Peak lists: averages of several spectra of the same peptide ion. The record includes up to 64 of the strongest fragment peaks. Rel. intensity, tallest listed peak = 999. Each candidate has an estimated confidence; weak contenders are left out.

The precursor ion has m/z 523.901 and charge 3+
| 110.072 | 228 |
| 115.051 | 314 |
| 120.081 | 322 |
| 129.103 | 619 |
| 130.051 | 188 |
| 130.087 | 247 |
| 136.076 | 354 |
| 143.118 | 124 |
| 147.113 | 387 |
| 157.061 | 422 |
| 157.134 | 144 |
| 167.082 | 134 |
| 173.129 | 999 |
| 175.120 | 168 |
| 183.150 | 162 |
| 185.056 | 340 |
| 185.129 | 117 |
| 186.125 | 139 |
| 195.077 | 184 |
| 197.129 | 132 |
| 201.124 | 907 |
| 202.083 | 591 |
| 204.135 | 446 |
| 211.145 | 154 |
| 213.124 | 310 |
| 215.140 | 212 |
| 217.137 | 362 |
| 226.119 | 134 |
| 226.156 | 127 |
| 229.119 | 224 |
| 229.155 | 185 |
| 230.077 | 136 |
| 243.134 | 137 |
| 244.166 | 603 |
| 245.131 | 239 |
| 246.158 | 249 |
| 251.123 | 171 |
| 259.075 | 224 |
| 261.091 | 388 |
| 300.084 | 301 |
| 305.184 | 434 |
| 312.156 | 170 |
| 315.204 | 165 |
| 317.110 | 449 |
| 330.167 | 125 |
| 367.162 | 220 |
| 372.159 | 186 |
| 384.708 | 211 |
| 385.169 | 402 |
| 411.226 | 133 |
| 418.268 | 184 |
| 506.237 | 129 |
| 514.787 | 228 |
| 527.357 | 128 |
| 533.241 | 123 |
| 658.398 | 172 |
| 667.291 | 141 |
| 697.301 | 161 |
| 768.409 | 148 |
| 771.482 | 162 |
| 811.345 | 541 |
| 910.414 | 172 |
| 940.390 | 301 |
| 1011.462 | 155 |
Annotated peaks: 201.124 y4-NH3 2+, 129.103 y1-H2O, 202.083 b2, 317.110 b3, 204.135 y2, 305.184 y3, 147.113 y1, 185.056 b2-NH3, 300.084 b3-NH3, 940.390 y6, 130.087 y1-NH3, 418.268 y4, 312.156 int(DLT-H2O), 186.125 y2-H2O, 330.167 int(DLT)
Ranking:
  SNDLTVNC[Glutathione]LTGK (confident, 99%)
Modifications: glutathionylation on C8; Theoretical neutral mass: 1568.6811 Da; Explained intensity: 33%; From protein: Large ribosomal subunit assembly factor BipA (bipA, P0DTT0); Location: 530-541; Residues the ladder does not order: S1-N2, L4-V6, N7-C8

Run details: The sample derives from Escherichia coli. Fragmentation type: HCD.